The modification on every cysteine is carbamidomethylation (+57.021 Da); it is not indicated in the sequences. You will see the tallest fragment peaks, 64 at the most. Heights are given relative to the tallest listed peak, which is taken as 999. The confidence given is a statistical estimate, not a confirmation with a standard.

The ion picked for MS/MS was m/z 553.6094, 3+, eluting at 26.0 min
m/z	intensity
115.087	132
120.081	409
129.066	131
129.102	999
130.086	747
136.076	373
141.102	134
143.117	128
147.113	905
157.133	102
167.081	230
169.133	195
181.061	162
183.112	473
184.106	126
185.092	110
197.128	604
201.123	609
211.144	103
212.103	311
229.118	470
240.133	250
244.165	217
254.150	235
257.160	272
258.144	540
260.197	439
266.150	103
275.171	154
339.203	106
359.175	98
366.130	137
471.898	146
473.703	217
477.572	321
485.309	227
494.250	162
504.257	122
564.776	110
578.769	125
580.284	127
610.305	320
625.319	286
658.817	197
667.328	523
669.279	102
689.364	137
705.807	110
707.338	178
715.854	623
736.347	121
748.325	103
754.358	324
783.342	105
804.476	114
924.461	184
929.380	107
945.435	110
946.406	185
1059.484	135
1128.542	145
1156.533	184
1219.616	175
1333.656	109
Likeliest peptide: IDPNGENDRYPLQK - 99%
Molecular formula: C71H111N21O25 | Theoretical neutral mass: 1657.8060 Da | Explained intensity: 49% | From protein: NADH-quinone oxidoreductase subunit B (nuoB, P0AFC9) | Order not fixed by the main ion series: I1-D2, G5-D8, R9-Y10, P11-L12
Labelled peaks:
- 129.102: y1-H2O
- 147.113: y1
- 130.086: y1-NH3
- 715.854: y12(2+)
- 201.123: a2
- 258.144: y2-NH3
- 667.328: y11(2+)
- 229.118: b2
- 136.076: imm(Y)
- 477.572: y12(3+)
- 610.305: y10(2+)
- 257.160: y2-H2O
- 485.309: y4
- 658.817: y11-NH3(2+)
- 707.338: y12-NH3(2+)
- 1219.616: y10
- 275.171: y2
- 804.476: y6
- 1333.656: y11
- 339.203: internal PLQ

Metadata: Taxon: Escherichia coli. enzyme=trypsin. Tandem mass spectra were obtained on Q Exactive by means of HCD fragmentation.